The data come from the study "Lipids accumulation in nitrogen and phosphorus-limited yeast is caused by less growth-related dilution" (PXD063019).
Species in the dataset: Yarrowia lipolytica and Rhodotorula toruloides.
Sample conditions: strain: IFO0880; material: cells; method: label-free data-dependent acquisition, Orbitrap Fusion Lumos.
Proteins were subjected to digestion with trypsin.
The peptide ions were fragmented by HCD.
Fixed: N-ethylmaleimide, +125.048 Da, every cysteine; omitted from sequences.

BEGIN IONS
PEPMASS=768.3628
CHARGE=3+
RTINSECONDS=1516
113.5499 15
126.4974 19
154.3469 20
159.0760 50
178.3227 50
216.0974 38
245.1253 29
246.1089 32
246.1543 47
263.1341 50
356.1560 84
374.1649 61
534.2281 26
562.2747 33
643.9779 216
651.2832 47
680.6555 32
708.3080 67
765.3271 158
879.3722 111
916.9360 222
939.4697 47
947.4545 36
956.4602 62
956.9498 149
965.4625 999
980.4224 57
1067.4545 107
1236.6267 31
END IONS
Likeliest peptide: TGSQPPSRQPSISTNGGGGGSMSR (high)
Modifications: none
Chemical formula: C90H151N33O36S
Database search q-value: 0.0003
Order not shown by the fragments: T1-G2, P6-Q9, P10-S11, G18-R24
Assignments:
651.2832	y7
708.3080	y8
765.3271	y9
879.3722	y10
980.4224	y11
1067.4545	y12
534.2281	y12(2+)
916.9360	y19(2+)
965.4625	y20(2+)
159.0760	b2
246.1089	b3
374.1649	b4
939.4697	b9
562.2747	b11(2+)
1236.6267	b12
245.1253	y2-NH3
956.4602	y20-H2O(2+)
956.9498	y20-NH3(2+)
356.1560	b4-H2O
216.0974	internal SQ